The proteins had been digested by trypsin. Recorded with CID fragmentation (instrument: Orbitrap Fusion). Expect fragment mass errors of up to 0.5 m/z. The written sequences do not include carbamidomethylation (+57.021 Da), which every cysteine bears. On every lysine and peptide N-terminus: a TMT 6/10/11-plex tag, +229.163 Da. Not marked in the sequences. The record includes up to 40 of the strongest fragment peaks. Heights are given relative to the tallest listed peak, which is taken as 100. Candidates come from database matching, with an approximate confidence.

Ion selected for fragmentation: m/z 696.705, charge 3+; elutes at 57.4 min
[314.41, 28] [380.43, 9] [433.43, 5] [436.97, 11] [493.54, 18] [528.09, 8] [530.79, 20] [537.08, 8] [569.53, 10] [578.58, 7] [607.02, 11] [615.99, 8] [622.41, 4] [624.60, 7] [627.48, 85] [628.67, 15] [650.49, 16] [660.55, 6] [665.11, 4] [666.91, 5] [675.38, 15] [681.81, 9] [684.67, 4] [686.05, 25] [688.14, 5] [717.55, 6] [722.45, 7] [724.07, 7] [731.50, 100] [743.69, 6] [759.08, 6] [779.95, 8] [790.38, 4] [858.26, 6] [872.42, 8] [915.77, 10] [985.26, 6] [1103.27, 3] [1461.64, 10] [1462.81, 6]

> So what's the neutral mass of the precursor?
Neutral mass = 3 × (m/z − 1.00728) = 2087.093 Da.

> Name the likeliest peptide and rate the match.
NYDHILSTGCAPPGK
Reliability: 99%

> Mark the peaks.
[(314.41, "y4^2"), (380.43, "b4^2"), (433.43, "y2"), (436.97, "b5^2"), (493.54, "b6^2"), (537.08, "b7^2"), (578.58, "b8-H2O^2"), (607.02, "b9-H2O^2"), (615.99, "b9^2"), (622.41, "b3"), (627.48, "y4"), (628.67, "y4 M+1"), (722.45, "b11-H2O^2"), (731.50, "b11^2"), (779.95, "b12^2"), (872.42, "b5"), (915.77, "y7"), (1461.64, "b11"), (1462.81, "b11 M+1")]